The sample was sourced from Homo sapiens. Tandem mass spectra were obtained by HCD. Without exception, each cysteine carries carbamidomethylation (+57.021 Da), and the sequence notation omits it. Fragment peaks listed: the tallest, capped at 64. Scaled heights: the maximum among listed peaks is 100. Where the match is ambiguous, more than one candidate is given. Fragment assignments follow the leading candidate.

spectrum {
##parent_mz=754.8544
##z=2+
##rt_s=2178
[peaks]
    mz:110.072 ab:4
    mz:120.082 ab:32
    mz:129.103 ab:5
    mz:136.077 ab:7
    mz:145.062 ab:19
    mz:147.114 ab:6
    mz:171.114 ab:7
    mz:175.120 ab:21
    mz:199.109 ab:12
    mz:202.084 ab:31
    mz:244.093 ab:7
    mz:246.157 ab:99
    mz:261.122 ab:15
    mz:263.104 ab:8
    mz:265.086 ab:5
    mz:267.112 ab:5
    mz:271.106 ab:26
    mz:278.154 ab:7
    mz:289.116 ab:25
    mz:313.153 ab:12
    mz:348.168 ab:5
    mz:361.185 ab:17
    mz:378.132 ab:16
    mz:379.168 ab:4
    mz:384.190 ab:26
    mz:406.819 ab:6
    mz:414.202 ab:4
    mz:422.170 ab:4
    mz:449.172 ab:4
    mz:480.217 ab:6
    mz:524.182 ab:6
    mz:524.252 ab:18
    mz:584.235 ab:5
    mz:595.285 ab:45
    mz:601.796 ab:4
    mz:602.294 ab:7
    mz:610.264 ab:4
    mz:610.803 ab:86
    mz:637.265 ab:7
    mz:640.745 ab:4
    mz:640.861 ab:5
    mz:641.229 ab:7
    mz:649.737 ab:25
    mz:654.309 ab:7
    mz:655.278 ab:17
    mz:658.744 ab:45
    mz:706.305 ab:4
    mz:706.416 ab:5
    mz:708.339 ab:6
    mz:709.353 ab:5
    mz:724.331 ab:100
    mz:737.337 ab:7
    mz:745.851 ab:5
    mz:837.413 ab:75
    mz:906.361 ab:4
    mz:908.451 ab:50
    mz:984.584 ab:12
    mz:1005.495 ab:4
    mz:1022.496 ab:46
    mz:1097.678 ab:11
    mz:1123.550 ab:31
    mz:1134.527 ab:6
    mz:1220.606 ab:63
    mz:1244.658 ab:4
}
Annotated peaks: 175.120 is y1, 246.157 is y2, 361.185 is y3, 524.252 is y4, 595.285 is y5, 724.331 is y6, 837.413 is y7, 908.451 is y8, 1022.496 is y9, 1123.550 is y10, 1220.606 is y11, 610.803 is y11^2+, 145.062 is b2, 202.084 is b3, 289.116 is b4, 601.796 is y11-18^2+, 602.294 is y11-17^2+, 271.106 is b4-18, 584.235 is b7-17, 655.278 is b8-17, 261.122 is a4, 745.851 is p-18^2+, 171.114 is int(PT-28), 199.109 is int(PT), 313.153 is int(PTN), 384.190 is int(PTNA), 136.077 is Y immonium
Peptide candidates:
1) SGGSPTNAIEAYDAR	firm, 99%
Mods: none
Formula: C62H97N19O25
Calculated monoisotopic mass: 1507.6903 Da
Explained intensity: 74%
Source protein: Kelch-like protein 10 (KLHL10, Q6JEL2)
Precursor neutral mass: 1507.694 Da
Residues whose order the peaks leave open: S1-G2